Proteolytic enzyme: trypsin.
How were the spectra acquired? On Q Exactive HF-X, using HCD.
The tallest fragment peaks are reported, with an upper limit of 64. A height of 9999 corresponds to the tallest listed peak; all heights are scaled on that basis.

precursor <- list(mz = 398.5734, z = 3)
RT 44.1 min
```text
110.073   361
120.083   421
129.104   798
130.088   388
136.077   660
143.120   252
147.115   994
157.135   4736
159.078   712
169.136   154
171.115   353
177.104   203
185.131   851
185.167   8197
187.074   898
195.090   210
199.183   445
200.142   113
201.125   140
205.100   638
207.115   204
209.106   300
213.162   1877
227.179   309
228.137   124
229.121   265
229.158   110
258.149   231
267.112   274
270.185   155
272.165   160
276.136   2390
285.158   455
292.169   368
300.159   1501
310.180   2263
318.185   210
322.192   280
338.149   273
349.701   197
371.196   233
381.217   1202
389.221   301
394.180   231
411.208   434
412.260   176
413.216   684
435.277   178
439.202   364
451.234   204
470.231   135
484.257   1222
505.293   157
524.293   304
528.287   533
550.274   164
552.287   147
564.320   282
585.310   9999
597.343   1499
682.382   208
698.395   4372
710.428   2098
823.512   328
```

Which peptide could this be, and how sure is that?
AIDAILIAHEK, probability 99%

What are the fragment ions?
110.073	Imm-H
129.104	y1-18
130.088	y1-17
147.115	y1
157.135	a2
185.131	b2
207.115	y3^2
258.149	y2-18
272.165	a3
300.159	b3
322.192	IAH internal
338.149	AHE internal
371.196	b4
412.260	y7^2
413.216	y3
435.277	LIAH internal
451.234	IAHE internal
484.257	y4
505.293	y9^2
597.343	y5
710.428	y6
823.512	y7
Apparently also in the isolation window: VLGFAYK [z=2] - b2 213.162, b3 270.185, y2 310.180, y3 381.217, y4 528.287, y5 585.310, y6 698.395